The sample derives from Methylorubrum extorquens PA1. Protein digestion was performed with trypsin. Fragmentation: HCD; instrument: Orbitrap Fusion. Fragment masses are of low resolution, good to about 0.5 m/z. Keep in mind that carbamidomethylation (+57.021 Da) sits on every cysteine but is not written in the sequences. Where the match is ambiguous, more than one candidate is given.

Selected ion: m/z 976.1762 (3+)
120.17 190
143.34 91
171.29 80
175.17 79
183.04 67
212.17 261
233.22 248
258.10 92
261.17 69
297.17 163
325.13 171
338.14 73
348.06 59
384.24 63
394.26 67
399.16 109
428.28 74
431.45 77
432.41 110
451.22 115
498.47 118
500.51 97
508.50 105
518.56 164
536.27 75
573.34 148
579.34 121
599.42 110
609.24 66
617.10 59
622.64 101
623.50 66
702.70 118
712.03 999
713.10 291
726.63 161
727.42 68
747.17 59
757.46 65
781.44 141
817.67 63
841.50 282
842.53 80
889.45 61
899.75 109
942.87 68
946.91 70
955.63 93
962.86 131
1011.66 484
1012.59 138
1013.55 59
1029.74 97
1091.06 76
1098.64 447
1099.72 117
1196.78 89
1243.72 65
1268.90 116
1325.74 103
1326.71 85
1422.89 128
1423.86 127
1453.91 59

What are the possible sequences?
FLSTSPLAAQQVFNPGGLSGLDFFGTVR - 99%

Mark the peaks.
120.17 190 imm(F)
143.34 91 n/a
171.29 80 n/a
175.17 79 y1
183.04 67 n/a
212.17 261 n/a
233.22 248 a2
258.10 92 n/a
261.17 69 b2
297.17 163 n/a
325.13 171 n/a
338.14 73 n/a
348.06 59 n/a
384.24 63 n/a
394.26 67 n/a
399.16 109 n/a
428.28 74 n/a
431.45 77 b4-H2O
432.41 110 y4
451.22 115 n/a
498.47 118 n/a
500.51 97 n/a
508.50 105 n/a
518.56 164 n/a
536.27 75 b5
573.34 148 n/a
579.34 121 y5
599.42 110 n/a
609.24 66 n/a
617.10 59 n/a
622.64 101 b12²⁺
623.50 66 n/a
702.70 118 n/a
712.03 999 y14²⁺
713.10 291 n/a
726.63 161 y6
727.42 68 n/a
747.17 59 n/a
757.46 65 n/a
781.44 141 n/a
817.67 63 b8
841.50 282 y7
842.53 80 n/a
889.45 61 n/a
899.75 109 n/a
942.87 68 n/a
946.91 70 n/a
955.63 93 n/a
962.86 131 n/a
1011.66 484 y9
1012.59 138 y9 iso1
1013.55 59 n/a
1029.74 97 n/a
1091.06 76 y21²⁺
1098.64 447 y10
1099.72 117 y10 iso1
1196.78 89 n/a
1243.72 65 b12
1268.90 116 y12
1325.74 103 y13
1326.71 85 y13 iso1
1422.89 128 y14
1423.86 127 y14 iso1
1453.91 59 n/a